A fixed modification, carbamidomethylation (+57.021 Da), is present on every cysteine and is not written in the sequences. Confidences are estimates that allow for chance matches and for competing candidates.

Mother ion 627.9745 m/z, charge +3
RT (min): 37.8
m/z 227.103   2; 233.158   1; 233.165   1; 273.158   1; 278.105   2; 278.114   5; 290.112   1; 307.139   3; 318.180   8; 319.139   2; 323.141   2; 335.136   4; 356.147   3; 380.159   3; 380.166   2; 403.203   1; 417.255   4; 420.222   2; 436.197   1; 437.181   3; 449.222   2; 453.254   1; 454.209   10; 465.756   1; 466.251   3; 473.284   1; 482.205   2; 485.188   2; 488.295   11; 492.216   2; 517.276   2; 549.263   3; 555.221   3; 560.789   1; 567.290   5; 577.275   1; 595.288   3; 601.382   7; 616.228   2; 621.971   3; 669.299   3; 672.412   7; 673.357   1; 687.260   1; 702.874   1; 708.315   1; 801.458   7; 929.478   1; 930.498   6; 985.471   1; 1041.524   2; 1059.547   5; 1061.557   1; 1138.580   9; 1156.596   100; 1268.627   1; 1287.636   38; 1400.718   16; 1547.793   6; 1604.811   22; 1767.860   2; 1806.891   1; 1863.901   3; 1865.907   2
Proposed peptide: GGYGFLMPEEEALANRK, 99%
Calculated monoisotopic mass: 1880.9091 Da | Error: -3.9 ppm | Bonds covered: 13 of 16 | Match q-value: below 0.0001 | Protein: DNA topoisomerase 4 subunit A (parC, O54478) | Position in protein: 629-645 | Organism: Caulobacter vibrioides | Observed mass: 1880.902 Da | Residues whose order the peaks leave open: N15-K17
Annotation: 417.26 [y3 +NRK] | 488.30 [y4 +A] | 601.38 [y5 +L] | 672.41 [y6 +A] | 801.46 [y7 +E] | 930.50 [y8 +E] | 465.76 [y8(2+)] | 1059.55 [y9 +E] | 1156.60 [y10 +P] | 1287.64 [y11 +M] | 1400.72 [y12 +L] | 1547.79 [y13 +F] | 1604.81 [y14 +G] | 1767.86 [y15 +Y] | 278.11 [b3 +GGY] | 335.14 [b4 +G] | 482.21 [b5 +F] | 595.29 [b6 +L] | 1041.52 [y9-18] | 1138.58 [y10-18] | 1806.89 [y16-18] | 577.28 [b6-18] | 708.32 [b7-18] | 307.14 [a4] | 454.21 [a5] | 567.29 [a6] | 621.97 [prec-18(3+)] | 227.10 [int. PE] | 318.18 [int. GFL] | 356.15 [int. PEE] | 449.22 [int. GFLM] | 485.19 [int. PEEE]

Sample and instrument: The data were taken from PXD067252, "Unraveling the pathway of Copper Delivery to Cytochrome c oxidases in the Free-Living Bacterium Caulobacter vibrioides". Derived from Caulobacter vibrioides NA1000. Recorded for this sample: strain: NA1000; material: whole cells. Proteins were proteolysed with trypsin. MS used: timsTOF Pro.